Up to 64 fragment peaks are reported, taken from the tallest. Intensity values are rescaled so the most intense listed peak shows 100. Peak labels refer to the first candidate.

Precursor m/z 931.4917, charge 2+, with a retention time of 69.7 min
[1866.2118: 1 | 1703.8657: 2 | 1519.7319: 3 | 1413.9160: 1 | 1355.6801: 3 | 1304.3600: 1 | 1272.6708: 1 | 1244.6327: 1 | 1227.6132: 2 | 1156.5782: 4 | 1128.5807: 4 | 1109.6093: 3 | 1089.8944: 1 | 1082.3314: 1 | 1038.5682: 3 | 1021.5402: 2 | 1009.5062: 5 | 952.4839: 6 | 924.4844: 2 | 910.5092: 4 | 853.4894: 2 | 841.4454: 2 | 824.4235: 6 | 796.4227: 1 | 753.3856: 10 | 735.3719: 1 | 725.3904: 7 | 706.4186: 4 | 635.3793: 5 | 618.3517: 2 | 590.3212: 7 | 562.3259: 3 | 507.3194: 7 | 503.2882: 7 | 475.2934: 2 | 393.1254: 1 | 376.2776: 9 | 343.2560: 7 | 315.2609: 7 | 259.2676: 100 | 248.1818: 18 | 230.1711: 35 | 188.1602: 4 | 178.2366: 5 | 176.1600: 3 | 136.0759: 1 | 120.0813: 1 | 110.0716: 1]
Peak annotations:
376.28 y1 +K(+229.16)
507.32 y2 +M
635.38 y3 +Q
706.42 y4 +A
853.49 y5 +F
910.51 y6 +G
1038.57 y7 +Q
1109.61 y8 +A
1272.67 y9 +Y
1519.73 y11 +C(+57.02)S
343.26 b1 +(+229.16)-I
503.29 b2 +C(+57.02)
590.32 b3 +S
753.39 b4 +Y
824.42 b5 +A
952.48 b6 +Q
1009.51 b7 +G
1156.58 b8 +F
1227.61 b9 +A
1355.68 b10 +Q
618.35 y3-NH3
1021.54 y7-NH3
735.37 b4-H2O
315.26 a1
475.29 a2
562.33 a3
725.39 a4
924.48 a6
1128.58 a8
120.08 imm F
136.08 imm Y
230.17 whole tag
Leading candidate: (+229.16)-IC(+57.02)SYAQGFAQMK(+229.16) 0.99
Monoisotopic mass: 1860.9632 Da
Precursor mass error: +3.0 ppm
Share of listed intensity explained: 53%
Source protein: 6-phosphogluconate dehydrogenase, NADP(+)-dependent, decarboxylating (gndA, P80859)
Species: Bacillus subtilis
Observed mass: 1860.969 Da
Residues the ladder does not order: none

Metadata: Sample organism: Bacillus subtilis PY79. Experimental condition: strain: PY79; material: mature spores; extract: high pH reversed-phase peptide fraction; fraction: 7. Protease for the digest: trypsin. Measured on Orbitrap Fusion.